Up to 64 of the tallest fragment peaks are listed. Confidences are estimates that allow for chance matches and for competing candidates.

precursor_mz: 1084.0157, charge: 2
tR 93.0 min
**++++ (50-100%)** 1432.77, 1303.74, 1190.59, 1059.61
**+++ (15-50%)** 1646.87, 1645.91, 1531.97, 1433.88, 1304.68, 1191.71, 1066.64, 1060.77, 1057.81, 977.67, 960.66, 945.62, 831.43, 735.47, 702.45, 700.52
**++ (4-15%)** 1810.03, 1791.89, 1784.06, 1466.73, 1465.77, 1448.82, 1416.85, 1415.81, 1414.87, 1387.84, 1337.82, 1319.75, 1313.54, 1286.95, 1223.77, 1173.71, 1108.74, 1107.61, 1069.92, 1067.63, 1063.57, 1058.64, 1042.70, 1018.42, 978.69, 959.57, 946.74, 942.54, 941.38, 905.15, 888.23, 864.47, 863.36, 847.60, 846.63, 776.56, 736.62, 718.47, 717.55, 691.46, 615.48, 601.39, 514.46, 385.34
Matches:
* ASSIYNVELMNNESTESLR[+10.0083] [secure]
Formula: C83[13C]6H145N21[15N]4O35S
Calculated mass: 2166.0138 Da
Share of listed intensity explained: 79%
Cleavages seen: 13 of 18
Protein match: Phosphosugar-binding transcriptional regulator RpiR family protein (NWMN_2217, A0A0H3KA41)
Residues: 78-96
Species: Staphylococcus aureus
Precursor neutral mass: 2166.017 Da
Residues whose order the peaks leave open: A1-I4, S17-R19
Labelled peaks: y3 = 385.34, y4 = 514.46, y5 = 615.48, y6 = 702.45, y7 = 831.43, y8 = 945.62, y9 = 1059.61, y10 = 1190.59, y11 = 1303.74, y12 = 1432.77, y13 = 1531.97, y14 = 1645.91, y15^2+ = 905.15, b7 = 735.47, b8 = 864.47, b9 = 977.67, b10 = 1108.74, b13 = 1465.77, y9-NH3 = 1042.70, y10-NH3 = 1173.71, y12-H2O = 1414.87, y12-NH3 = 1415.81, y15-NH3 = 1791.89, b7-H2O = 717.55, b7-NH3 = 718.47, b8-H2O = 846.63, b8-NH3 = 847.60, b9-H2O = 959.57, b9-NH3 = 960.66, b12-NH3 = 1319.75, b13-NH3 = 1448.82, b7 isotope = 736.62, y8 isotope = 946.74, b9 isotope = 978.69, y9 isotope = 1060.77, y10 isotope = 1191.71, y11 isotope = 1304.68, y12-NH3 isotope = 1416.85, y12 isotope = 1433.88, b13 isotope = 1466.73, y14 isotope = 1646.87

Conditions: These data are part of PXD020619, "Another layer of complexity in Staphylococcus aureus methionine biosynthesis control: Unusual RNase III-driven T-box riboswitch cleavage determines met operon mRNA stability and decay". The sample originates from Staphylococcus aureus subsp. aureus str. Newman. Proteins were proteolysed with trypsin. Method used for fragmentation: CID. The fragment scans are low resolution (about ±0.5 m/z).